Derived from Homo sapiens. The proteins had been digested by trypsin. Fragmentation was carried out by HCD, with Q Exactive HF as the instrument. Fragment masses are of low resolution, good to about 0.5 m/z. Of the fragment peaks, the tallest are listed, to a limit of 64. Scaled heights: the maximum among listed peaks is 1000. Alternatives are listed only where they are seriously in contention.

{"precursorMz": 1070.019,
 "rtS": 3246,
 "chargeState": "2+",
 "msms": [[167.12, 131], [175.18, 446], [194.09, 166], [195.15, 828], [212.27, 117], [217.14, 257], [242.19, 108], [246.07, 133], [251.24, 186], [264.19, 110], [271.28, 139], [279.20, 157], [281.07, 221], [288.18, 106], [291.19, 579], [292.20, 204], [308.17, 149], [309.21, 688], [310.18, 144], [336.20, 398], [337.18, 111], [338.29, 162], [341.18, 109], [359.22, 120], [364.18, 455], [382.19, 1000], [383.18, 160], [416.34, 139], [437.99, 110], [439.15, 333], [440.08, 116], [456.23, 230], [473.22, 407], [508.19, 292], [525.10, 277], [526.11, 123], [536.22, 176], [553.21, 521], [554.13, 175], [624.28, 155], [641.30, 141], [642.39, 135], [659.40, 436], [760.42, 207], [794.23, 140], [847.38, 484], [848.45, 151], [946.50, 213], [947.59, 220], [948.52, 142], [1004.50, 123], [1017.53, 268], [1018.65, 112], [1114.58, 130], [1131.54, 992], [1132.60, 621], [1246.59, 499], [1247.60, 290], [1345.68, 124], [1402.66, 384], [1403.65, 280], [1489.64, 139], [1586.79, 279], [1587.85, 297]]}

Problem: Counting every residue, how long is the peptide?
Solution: Peptide length = 21 residues.

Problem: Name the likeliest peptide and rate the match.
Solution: MIHGNPSGVDNAVSTWGGALR
Reliability: firm, 99%
Also possible: none

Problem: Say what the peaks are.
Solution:
* 382.19 = b3
* 1131.54 = y11
* 1132.60 = y11 iso1
* 553.21 = b5
* 1246.59 = y12
* 847.38 = y8
* 364.18 = b3-H2O
* 175.18 = y1
* 659.40 = y6
* 473.22 = y5
* 1402.66 = y14
* 439.15 = b4
* 1587.85 = y16 iso1
* 1247.60 = y12 iso1
* 1403.65 = y14 iso1
* 1586.79 = y16
* 1017.53 = y10
* 217.14 = a2
* 456.23 = y5-NH3
* 946.50 = y9
* 760.42 = y7
* 536.22 = b5-NH3
* 554.13 = b5 iso1
* 383.18 = b3 iso1
* 624.28 = y12 2+
* 848.45 = y8 iso1
* 641.30 = y6-H2O
* 794.23 = b8 or y16 2+
* 416.34 = y4
* 1489.64 = y15
* 1114.58 = y11-NH3
* 1345.68 = y13
* 1004.50 = y20 2+
* 359.22 = y3
* 440.08 = b4 iso1
* 1018.65 = y10 iso1
* 341.18 = y3-H2O
* 288.18 = y2